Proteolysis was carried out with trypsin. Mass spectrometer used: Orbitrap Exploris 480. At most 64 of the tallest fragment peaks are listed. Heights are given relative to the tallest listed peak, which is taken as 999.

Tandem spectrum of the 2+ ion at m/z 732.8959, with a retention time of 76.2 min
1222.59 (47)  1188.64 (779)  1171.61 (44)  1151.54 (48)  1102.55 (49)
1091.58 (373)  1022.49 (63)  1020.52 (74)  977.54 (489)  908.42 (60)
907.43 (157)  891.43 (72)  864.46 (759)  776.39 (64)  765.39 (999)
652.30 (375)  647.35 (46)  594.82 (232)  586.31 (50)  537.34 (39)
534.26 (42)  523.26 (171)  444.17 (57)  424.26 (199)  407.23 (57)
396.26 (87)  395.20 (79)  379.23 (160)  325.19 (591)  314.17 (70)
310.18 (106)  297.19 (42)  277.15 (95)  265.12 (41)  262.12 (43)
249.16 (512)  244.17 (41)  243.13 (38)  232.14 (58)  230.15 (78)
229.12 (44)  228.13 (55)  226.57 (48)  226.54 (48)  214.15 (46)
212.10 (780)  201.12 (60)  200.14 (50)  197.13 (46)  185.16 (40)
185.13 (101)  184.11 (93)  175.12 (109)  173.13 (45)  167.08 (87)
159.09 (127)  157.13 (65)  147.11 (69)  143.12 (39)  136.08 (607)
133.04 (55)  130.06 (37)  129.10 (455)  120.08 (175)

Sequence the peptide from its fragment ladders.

Since the precursor at m/z 732.8959 has charge 2+, its neutral mass is 1463.777 Da.

Series: y; read from: C-terminus; start: water plus a proton (19.018):
y1 175.12: +156.10 = R
y2 232.14: +57.02 = G
y3 395.20: +163.06 = Y
y4 523.26: +128.06 = Q
y5 652.30: +129.04 = E
y6 765.39: +113.09 = L/I
y7 864.46: +99.07 = V
y8 977.54: +113.08 = L/I
y9 1091.58: +114.04 = N
y10 1188.64: +97.06 = P
Subtract the last y ion from the whole peptide (MH+): 276.14 = a gap that could be L/I + Y

The steps fix [276.14 Da]PNLVLEQYGR, where a mass stands for residues that they leave open. Each L may be isoleucine.

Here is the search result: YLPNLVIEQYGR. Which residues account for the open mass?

- YL: calculated 276.147, observed 276.14
Peptide mass: 1463.777 Da (calculated).

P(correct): 99%
Identified fragments: 765.39 -> y6; 212.10 -> internal PN; 1188.64 -> y10; 864.46 -> y7; 136.08 -> imm(Y); 325.19 -> internal LPN; 249.16 -> a2; 977.54 -> y8; 652.30 -> y5; 1091.58 -> y9; 594.82 -> y10++; 424.26 -> internal PNLV; 523.26 -> y4; 175.12 -> y1; 277.15 -> b2; 184.11 -> internal PN-CO; 395.20 -> y3; 232.14 -> y2; 228.13 -> internal NL; 586.31 -> y10-NH3++; 200.14 -> internal NL-CO; 1171.61 -> y10-NH3; 243.13 -> internal IE
Likely co-fragmented peptide: IAEMIMELSNSAR/2 at m/z 732.86, with 185.13 -> b2; 314.17 -> b3; 534.26 -> y5; 776.39 -> y7; 907.43 -> y8; 1020.52 -> y9